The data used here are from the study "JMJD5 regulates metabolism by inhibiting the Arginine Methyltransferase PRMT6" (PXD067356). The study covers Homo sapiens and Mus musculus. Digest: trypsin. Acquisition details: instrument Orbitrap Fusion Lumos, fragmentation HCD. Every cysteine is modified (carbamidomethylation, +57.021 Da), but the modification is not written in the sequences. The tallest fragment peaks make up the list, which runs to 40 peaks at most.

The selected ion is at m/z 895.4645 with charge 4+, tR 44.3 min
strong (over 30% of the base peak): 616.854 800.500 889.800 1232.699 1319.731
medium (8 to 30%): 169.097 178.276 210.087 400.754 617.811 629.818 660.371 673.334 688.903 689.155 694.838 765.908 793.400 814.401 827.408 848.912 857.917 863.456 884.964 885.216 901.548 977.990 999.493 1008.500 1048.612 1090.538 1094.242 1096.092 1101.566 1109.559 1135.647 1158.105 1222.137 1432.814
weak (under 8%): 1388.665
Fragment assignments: 800.50 is y7, 400.75 is y7++, 901.55 is y8, 1048.61 is y9, 1135.65 is y10, 1232.70 is y11, 616.85 is y11++, 1319.73 is y12, 660.37 is y12++, 1432.81 is y13, 1096.09 is y21++, 1094.24 is y32+++, 1388.67 is b14, 694.84 is b14++, 814.40 is b17++, 857.92 is b18++, 1008.50 is b21++, 210.09 is b2-H2O, 848.91 is b18-H2O++, 999.49 is b21-H2O++, 169.10 is internal PA
Best hit: [Carbamyl]-SPAPVHRGNSSSPAPAASITSMLSPSFTPTSVIRK (0.35)
Precursor neutral mass: 3577.829 Da